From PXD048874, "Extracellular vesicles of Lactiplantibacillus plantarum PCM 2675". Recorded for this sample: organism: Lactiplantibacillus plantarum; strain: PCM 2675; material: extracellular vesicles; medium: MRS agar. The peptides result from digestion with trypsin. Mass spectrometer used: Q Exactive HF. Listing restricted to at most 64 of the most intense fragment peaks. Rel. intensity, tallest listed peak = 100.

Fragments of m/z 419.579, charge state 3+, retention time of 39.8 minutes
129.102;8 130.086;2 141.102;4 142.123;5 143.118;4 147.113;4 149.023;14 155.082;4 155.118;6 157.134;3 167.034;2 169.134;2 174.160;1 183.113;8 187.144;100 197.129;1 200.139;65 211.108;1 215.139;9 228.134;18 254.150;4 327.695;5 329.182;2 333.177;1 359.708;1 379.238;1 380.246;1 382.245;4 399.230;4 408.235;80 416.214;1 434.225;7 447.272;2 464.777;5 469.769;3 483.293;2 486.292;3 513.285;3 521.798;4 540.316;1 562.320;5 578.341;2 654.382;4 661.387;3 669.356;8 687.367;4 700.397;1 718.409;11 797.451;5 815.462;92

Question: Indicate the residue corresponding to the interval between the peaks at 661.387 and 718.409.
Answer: A difference of 57.022 is observed; it matches glycine (G), residue mass 57.021.

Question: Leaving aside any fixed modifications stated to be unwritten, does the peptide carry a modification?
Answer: No, nothing to report.

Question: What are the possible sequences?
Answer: TINIPGVKTGEK [0.99]

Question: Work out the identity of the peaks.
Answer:
m/z 129.102: y1-H2O
m/z 130.086: y1-NH3
m/z 147.113: y1
m/z 155.082: internal-PG
m/z 187.144: a2
m/z 197.129: b2-H2O
m/z 200.139: internal-IN-CO
m/z 215.139: b2
m/z 228.134: internal-IN
m/z 254.150: internal-PGV
m/z 329.182: b3
m/z 333.177: y3
m/z 359.708: y7^2
m/z 382.245: internal-PGVK
m/z 399.230: y8-H2O^2
m/z 408.235: y8^2
m/z 416.214: y4-H2O
m/z 434.225: y4
m/z 464.777: y9^2
m/z 483.293: internal-PGVKT
m/z 513.285: y10-NH3^2
m/z 521.798: y10^2
m/z 540.316: internal-PGVKTG
m/z 562.320: y5
m/z 578.341: y11^2
m/z 661.387: y6
m/z 700.397: y7-H2O
m/z 718.409: y7
m/z 797.451: y8-H2O
m/z 815.462: y8

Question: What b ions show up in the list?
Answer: b2 and b3.

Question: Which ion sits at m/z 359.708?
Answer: Peak at m/z 359.708, assigned y7^2: the last 7 residues (GVKTGEK), charge 2+.

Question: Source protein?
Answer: NlpC/P60 family protein (RI555_01380, A0AAW8W798, Lactiplantibacillus pentosus), residues 85 to 96 (other genes whose proteins hold it: 5).

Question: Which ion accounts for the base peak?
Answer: The annotation at m/z 187.144 is a2, which stands for the first 2 residues (TI), charge 1+, minus CO.